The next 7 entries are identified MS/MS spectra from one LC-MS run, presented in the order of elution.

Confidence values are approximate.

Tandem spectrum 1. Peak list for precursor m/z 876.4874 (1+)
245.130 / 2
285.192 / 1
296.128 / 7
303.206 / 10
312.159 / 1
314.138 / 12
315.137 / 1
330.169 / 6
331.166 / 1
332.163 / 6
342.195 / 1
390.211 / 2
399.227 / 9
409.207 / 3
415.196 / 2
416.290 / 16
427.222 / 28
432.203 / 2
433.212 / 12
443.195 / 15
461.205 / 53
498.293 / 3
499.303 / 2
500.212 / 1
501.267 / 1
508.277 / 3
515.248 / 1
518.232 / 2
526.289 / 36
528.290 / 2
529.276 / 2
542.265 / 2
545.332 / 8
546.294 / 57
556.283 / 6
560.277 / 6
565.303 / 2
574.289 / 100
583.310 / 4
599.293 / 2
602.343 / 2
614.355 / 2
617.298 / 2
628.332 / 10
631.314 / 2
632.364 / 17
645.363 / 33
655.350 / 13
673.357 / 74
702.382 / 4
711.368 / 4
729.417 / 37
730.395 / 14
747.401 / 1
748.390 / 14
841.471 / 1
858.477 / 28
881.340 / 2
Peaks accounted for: {"b2": 245.130, "y3-H2O": 285.192, "internal PSE-H2O": 296.128, "y3": 303.206, "internal SEI-H2O": 312.159, "internal PSE": 314.138, "internal PSE M+1": 315.137, "internal SEI": 330.169, "b3": 332.163, "internal EIVG": 399.227, "y4": 416.290, "internal PSEI": 427.222, "a4": 433.212, "b4-H2O": 443.195, "b4": 461.205, "internal PSEIV": 526.289, "y5": 545.332, "a5": 546.294, "b5-H2O": 556.283, "b5": 574.289, "internal PSEIVG": 583.310, "y6-H2O": 614.355, "y6": 632.364, "a6": 645.363, "b6-H2O": 655.350, "b6": 673.357, "y7": 729.417, "parent-H2O": 858.477}
Proposed sequence: FPSEIVGK
Est. probability: 0.99
Lower-ranked matches: none found
Modifications: none
Molecular formula: C41H65N9O12
Monoisotopic mass: 875.4753 Da
Backbone bonds with an ion: 6 of 7
Observed mass: 875.480 Da

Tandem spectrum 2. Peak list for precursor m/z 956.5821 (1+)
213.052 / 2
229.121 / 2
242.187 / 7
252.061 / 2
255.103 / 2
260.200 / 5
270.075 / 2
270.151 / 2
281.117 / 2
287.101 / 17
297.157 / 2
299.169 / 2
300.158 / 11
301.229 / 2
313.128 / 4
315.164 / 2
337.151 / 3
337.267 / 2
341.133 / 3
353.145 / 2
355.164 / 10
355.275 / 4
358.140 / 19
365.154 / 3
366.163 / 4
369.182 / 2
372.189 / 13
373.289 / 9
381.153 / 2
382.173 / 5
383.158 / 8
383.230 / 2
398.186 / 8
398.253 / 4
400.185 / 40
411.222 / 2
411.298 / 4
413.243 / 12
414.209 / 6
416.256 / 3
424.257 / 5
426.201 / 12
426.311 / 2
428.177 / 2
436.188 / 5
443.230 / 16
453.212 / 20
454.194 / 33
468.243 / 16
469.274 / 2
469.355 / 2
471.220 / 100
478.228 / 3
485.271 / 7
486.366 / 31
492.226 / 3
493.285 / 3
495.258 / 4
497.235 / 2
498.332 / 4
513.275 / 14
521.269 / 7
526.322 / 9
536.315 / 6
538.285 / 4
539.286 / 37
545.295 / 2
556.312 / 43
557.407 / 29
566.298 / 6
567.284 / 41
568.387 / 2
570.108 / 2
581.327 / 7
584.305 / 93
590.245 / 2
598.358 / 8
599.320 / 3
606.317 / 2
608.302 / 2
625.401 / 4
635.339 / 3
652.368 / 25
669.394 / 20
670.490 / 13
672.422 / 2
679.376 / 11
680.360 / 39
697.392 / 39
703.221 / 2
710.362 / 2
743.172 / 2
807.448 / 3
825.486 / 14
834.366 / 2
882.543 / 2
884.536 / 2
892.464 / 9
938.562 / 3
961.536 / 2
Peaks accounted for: {"internal DI": 229.121, "y2-H2O": 242.187, "y2": 260.200, "b3": 287.101, "internal DIA": 300.158, "y3-H2O": 355.275, "a4": 372.189, "y3": 373.289, "b4-H2O": 382.173, "b4-NH3": 383.158, "b4": 400.185, "internal IALL": 411.298, "internal DIAL": 413.243, "internal ALLK": 426.311, "a5": 443.230, "b5-H2O": 453.212, "b5-NH3": 454.194, "b5": 471.220, "y4": 486.366, "a6": 556.312, "y5": 557.407, "b6-H2O": 566.298, "b6-NH3": 567.284, "b6": 584.305, "a7": 669.394, "y6": 670.490, "b7-H2O": 679.376, "b7-NH3": 680.360, "b7": 697.392, "b8": 825.486, "y8-NH3": 882.543, "parent-H2O": 938.562}
Proposed sequence: GNDIALLKL
Est. probability: 0.85
Lower-ranked matches: GNDIALIKL (confidence 0.10)
Modifications: none
Molecular formula: C43H77N11O13
Monoisotopic mass: 955.5702 Da
Backbone bonds with an ion: 6 of 8
Observed mass: 955.575 Da

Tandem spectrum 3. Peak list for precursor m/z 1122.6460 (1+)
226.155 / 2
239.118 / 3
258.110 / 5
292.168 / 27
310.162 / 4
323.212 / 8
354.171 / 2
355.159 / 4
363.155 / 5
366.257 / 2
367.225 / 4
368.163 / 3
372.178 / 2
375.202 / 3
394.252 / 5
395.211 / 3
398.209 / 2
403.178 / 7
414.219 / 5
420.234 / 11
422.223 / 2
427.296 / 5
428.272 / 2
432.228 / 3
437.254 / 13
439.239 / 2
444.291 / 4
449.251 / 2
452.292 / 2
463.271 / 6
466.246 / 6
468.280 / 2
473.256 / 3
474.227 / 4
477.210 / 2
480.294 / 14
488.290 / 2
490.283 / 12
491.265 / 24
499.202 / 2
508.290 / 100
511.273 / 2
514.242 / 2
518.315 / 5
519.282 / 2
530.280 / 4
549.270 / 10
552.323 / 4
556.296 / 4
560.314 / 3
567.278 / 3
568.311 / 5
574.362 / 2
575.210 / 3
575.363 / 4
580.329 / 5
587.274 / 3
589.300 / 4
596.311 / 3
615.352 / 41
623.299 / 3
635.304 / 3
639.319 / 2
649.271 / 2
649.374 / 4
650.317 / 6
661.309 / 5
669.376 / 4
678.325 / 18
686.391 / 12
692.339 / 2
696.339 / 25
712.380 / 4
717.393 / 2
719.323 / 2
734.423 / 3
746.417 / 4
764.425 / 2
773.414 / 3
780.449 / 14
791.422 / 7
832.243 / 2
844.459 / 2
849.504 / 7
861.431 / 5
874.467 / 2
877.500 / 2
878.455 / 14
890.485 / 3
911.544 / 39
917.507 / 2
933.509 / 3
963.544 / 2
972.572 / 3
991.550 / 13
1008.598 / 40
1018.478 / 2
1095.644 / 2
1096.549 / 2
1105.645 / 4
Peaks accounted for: {"internal PK": 226.155, "internal PPK": 323.212, "internal PPKA": 394.252, "b4": 437.254, "a5": 480.294, "b5-H2O": 490.283, "b5-NH3": 491.265, "b5": 508.290, "internal PKAPW": 580.329, "y5": 615.352, "y6": 686.391, "b7-H2O": 773.414, "b7": 791.422, "b8-NH3": 861.431, "b8": 878.455, "y8": 911.544, "a9": 963.544, "b9": 991.550, "y9": 1008.598}
Proposed sequence: NPPKAPWSLL
Est. probability: 0.99
Lower-ranked matches: none found
Modifications: none
Molecular formula: C54H83N13O13
Monoisotopic mass: 1121.6233 Da
Backbone bonds with an ion: 7 of 9
Observed mass: 1121.639 Da

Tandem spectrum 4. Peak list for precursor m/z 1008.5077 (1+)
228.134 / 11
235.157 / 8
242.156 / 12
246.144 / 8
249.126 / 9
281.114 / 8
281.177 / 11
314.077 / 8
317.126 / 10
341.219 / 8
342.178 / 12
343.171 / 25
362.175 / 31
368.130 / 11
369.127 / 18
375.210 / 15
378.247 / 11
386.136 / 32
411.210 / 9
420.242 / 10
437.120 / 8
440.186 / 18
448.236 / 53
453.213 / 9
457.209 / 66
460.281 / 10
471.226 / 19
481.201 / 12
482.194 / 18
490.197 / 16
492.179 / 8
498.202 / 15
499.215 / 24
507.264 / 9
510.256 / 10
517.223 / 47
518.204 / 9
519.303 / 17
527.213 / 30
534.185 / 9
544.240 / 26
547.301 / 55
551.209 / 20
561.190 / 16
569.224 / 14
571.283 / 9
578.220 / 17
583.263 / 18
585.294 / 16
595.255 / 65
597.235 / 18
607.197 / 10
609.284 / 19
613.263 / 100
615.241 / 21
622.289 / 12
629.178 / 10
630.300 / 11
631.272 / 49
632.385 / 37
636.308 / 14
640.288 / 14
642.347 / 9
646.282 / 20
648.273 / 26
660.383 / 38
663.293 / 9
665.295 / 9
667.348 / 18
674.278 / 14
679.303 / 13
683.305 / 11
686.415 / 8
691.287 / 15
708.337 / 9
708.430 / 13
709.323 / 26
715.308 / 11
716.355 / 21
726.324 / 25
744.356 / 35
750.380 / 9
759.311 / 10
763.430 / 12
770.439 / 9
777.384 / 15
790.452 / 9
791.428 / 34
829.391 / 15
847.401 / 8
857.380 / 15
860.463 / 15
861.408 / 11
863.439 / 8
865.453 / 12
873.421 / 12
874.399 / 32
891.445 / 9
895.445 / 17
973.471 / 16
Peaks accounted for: {"b2": 228.134, "b3": 342.178, "y3": 378.247, "b4-NH3": 440.186, "b4": 457.209, "b5-NH3": 527.213, "b5": 544.240, "b6-H2O": 613.263, "b6": 631.272, "y6": 667.348, "a7": 716.355, "b7": 744.356, "a8": 863.439, "b8-H2O": 873.421, "b8-NH3": 874.399, "b8": 891.445}
Proposed sequence: NLNDSSLFV
Est. probability: 0.99
Lower-ranked matches: none found
Modifications: none
Molecular formula: C44H69N11O16
Monoisotopic mass: 1007.4924 Da
Backbone bonds with an ion: 7 of 8
Observed mass: 1007.500 Da

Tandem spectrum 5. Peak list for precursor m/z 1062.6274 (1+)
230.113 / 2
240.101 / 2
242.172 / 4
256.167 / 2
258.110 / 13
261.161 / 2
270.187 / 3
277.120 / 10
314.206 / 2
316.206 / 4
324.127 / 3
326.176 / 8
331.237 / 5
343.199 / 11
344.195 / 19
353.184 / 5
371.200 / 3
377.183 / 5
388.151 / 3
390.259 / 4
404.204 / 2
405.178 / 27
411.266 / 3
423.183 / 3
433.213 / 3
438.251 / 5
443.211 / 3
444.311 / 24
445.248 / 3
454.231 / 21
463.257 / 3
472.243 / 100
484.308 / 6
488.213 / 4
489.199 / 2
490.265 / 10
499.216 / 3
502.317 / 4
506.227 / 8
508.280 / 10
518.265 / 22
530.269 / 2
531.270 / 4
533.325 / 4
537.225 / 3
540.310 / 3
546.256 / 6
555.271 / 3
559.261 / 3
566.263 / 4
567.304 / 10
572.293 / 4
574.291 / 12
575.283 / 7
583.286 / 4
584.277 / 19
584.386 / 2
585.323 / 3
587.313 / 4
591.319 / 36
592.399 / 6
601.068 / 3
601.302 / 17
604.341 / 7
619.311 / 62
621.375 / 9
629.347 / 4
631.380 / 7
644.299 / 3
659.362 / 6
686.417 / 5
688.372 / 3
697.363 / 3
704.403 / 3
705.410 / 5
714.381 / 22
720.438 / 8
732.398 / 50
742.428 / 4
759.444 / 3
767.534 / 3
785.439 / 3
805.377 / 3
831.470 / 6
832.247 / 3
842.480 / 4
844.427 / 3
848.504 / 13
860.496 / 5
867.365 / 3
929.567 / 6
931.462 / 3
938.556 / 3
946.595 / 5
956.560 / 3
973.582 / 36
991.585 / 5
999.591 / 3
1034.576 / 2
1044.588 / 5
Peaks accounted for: {"internal QE-CO": 230.113, "internal QE-H2O": 240.101, "internal QE": 258.110, "internal FL": 261.161, "internal EF": 277.120, "y3": 331.237, "b3": 343.199, "internal LQE-H2O": 353.184, "internal LQE": 371.200, "internal QEF": 405.178, "b4-H2O": 454.231, "b4": 472.243, "internal LQEF": 518.265, "a5": 591.319, "b5-H2O": 601.302, "b5": 619.311, "a6": 704.403, "b6-H2O": 714.381, "y6": 720.438, "b6": 732.398, "y7-NH3": 831.470, "b7-H2O": 842.480, "y7": 848.504, "b7": 860.496, "b8-NH3": 956.560, "b8": 973.582}
Proposed sequence: TLQEFLKLA
Est. probability: 0.99
Lower-ranked matches: none found
Modifications: none
Molecular formula: C50H83N11O14
Monoisotopic mass: 1061.6121 Da
Backbone bonds with an ion: 7 of 8
Observed mass: 1061.620 Da

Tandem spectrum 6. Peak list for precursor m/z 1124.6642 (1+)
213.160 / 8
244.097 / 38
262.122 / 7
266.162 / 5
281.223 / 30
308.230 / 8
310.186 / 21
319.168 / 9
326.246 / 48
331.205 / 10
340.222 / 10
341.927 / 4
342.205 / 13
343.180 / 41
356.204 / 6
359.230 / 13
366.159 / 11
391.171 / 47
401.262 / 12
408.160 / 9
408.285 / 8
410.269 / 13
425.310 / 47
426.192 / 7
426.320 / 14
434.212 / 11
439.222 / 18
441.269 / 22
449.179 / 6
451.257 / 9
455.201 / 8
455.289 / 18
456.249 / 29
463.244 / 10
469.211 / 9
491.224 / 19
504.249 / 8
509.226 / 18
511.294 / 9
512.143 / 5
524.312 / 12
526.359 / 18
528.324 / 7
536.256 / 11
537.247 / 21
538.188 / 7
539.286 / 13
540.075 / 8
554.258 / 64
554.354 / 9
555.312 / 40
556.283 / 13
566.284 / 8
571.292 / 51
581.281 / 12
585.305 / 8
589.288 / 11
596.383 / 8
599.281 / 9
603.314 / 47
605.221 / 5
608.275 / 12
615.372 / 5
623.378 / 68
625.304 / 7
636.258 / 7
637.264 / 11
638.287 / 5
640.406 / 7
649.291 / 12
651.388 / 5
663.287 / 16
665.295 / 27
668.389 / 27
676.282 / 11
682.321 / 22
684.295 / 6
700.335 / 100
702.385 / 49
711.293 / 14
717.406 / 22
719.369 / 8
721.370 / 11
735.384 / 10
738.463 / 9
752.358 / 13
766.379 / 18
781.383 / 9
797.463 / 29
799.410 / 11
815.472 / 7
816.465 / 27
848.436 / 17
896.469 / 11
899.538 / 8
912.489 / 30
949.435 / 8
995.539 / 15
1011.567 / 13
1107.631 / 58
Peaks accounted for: {"b2": 213.160, "y2": 310.186, "b3": 326.246, "internal LVE": 342.205, "b4": 425.310, "b4 M+1": 426.320, "internal VLVE": 441.269, "internal LVEN": 456.249, "a5": 526.359, "y4-NH3": 554.258, "b5": 554.354, "y4": 571.292, "a6": 640.406, "b6-NH3": 651.388, "b6": 668.389, "y5-H2O": 682.321, "y5": 700.335, "y6-H2O": 781.383, "b7-H2O": 797.463, "y6": 799.410, "b7": 815.472, "y7": 912.489, "y8": 1011.567, "parent-NH3": 1107.631}
Proposed sequence: IVLVENFYK
Est. probability: 0.90
Lower-ranked matches: none found
Modifications: none
Molecular formula: C55H85N11O14
Monoisotopic mass: 1123.6277 Da
Backbone bonds with an ion: 7 of 8
Observed mass: 1123.657 Da

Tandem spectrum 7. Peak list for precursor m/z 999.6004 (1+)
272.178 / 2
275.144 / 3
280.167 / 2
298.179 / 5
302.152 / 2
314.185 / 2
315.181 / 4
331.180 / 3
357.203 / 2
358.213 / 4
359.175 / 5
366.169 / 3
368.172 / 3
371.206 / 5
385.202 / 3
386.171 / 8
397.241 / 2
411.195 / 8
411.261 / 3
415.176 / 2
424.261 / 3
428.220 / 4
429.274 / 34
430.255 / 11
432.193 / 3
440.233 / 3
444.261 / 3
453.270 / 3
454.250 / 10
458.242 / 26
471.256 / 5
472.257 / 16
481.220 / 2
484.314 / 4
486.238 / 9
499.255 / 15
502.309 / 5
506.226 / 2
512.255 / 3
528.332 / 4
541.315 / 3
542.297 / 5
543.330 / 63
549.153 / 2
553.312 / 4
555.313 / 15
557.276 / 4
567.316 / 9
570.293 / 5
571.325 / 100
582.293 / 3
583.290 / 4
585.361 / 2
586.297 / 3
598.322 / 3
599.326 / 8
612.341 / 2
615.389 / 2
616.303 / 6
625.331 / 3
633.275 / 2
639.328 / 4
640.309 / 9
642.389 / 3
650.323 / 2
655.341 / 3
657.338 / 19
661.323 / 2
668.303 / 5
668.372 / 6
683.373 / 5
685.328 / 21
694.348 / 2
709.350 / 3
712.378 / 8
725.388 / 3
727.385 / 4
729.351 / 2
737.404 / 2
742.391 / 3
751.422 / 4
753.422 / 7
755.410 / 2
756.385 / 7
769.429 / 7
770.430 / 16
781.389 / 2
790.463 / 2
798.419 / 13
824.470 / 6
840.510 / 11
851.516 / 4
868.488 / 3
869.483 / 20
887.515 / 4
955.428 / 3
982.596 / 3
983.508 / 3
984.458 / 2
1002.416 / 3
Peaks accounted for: {"internal VPT-H2O": 280.167, "internal VPT": 298.179, "internal PFG": 302.152, "b3": 358.213, "internal PFGG": 359.175, "internal VPTV": 397.241, "y4-H2O": 411.261, "y4": 429.274, "a5": 444.261, "b5-H2O": 454.250, "internal PFGGV": 458.242, "b5": 472.257, "y5": 528.332, "a6": 543.330, "b6-H2O": 553.312, "b6": 571.325, "y6": 585.361, "y7": 642.389, "b7": 668.372, "b8-H2O": 751.422, "b8": 769.429, "a9": 840.510, "b9": 868.488}
Proposed sequence: LPFGGVPTVL
Est. probability: 0.99
Lower-ranked matches: none found
Modifications: none
Molecular formula: C49H78N10O12
Monoisotopic mass: 998.5801 Da
Backbone bonds with an ion: 7 of 9
Observed mass: 998.593 Da

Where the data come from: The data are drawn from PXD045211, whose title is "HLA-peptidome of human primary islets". Species sampled: Homo sapiens. Conditions of this sample: material: pancreatic islets; clinical group: non-diabetic donor; treatment: none (untreated); extract: HLA class I-bound peptides (W6/32 immunoprecipitation). The analysis was done without digesting the sample with a protease. Mass spectrometer: timsTOF SCP.